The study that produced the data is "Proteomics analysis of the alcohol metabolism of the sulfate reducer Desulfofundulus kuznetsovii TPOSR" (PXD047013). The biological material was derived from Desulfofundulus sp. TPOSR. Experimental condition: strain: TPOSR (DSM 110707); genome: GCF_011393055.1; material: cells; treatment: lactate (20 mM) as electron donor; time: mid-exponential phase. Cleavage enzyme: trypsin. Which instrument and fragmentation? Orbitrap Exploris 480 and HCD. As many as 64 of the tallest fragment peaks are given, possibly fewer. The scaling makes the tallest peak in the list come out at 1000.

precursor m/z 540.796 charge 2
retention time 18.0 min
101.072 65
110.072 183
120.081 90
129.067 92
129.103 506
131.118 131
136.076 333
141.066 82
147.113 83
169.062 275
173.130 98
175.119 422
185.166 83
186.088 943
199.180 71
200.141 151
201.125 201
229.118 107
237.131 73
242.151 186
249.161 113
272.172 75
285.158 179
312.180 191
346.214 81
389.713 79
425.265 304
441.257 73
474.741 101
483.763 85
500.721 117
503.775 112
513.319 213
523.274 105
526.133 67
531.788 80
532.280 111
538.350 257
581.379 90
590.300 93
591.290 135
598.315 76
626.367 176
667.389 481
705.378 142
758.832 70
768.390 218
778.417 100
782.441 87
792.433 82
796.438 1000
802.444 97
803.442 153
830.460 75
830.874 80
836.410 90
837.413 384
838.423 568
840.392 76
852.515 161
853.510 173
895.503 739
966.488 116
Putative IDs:
1. GQVEEILHR (confident, 99%)
Molecular formula: C46H77N15O15
Theoretical neutral mass: 1079.5724 Da
Backbone bonds with an ion: 7 of 8
Measured neutral mass: 1079.577 Da
Assigned peaks:
mz,ion
101.072,immonium Q
110.072,immonium H
169.062,b2-NH3
175.119,y1
186.088,b2
201.125,VE-CO internal
229.118,VE internal
285.158,b3
312.180,y2
389.713,y6-H2O^2
425.265,y3
503.775,y8-NH3^2
531.788,prec-H2O^2
532.280,prec-NH3^2
538.350,y4
667.389,y5
778.417,y6-H2O
796.438,y6
895.503,y7